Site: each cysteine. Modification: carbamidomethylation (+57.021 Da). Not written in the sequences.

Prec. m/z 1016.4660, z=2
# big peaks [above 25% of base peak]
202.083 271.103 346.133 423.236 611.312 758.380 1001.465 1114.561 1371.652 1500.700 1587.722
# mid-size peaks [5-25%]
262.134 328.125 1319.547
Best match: NSSGVSEEQLNEFSTTFR
How sure: very high, 99%
PTMs: none
Chemical formula: C85H130N24O34
Precursor mass error: -0.3 ppm
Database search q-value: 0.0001
Protein match: SH3 domain-containing protein (TRIADDRAFT_59818, B3S6I6)
Measured neutral mass: 2030.917 Da
Order not shown by the fragments: N1-S2, S3-G4, E8-Q9, N11-E12, S14-T15, T16-R18
Fragment annotation: [(423.236, "y3+ +TFR"), (611.312, "y5+ +ST"), (758.380, "y6+ +F"), (1001.465, "y8+ +NE"), (1114.561, "y9+ +L"), (1371.652, "y11+ +EQ"), (1500.700, "y12+ +E"), (1587.722, "y13+ +S"), (202.083, "b2+ +NS"), (346.133, "b4+ +SG"), (271.103, "b3-H2O+"), (328.125, "b4-H2O+")]

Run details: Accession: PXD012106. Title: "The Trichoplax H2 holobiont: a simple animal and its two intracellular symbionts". Sample species: Trichoplax sp. H2. Conditions of this sample: material: whole animals. Enzyme used for proteolysis: trypsin. Instrument used: Q Exactive. Fragmentation used: HCD.